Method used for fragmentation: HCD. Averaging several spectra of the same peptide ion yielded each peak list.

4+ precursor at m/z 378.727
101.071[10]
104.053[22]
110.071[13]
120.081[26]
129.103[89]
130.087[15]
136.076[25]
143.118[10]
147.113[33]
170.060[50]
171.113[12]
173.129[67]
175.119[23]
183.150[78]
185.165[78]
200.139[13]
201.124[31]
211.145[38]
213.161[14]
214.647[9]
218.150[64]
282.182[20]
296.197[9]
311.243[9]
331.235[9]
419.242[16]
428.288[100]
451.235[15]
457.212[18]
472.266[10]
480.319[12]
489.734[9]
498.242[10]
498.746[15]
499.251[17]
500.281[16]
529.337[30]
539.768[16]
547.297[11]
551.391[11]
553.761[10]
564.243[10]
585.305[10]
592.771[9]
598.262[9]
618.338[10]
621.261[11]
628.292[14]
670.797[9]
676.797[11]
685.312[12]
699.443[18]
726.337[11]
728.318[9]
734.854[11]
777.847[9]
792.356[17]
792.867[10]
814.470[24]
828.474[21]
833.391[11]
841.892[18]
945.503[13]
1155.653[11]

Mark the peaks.
y4 (428.29) | y1-H2O (129.10) | a2 (185.17) | y2 (218.15) | b4-NH3(2+) (211.15) | y1 (147.11) | y2-NH3 (201.12) | y5 (529.34) | y8 (814.47) | imm M (104.05) | int. PIA (282.18) | y7 (699.44) | y1-NH3 (130.09) | b2 (213.16) | y2-H2O (200.14) | b5 (551.39) | y4(2+) (214.65) | y3 (331.24)

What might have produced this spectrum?
VIKPIM(ox)DGLTPIAK (very strong)

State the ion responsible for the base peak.
Ion: y4. m/z: 428.288. Corresponds to the last 4 residues (PIAK), charge 1+.

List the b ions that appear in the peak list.
b2 and b5.

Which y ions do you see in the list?
y1, y2, y3, y4, y5, y7 and y8.

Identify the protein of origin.
PTS system galactitol-specific EIIC component (gatC, P69831), residues 263 to 276.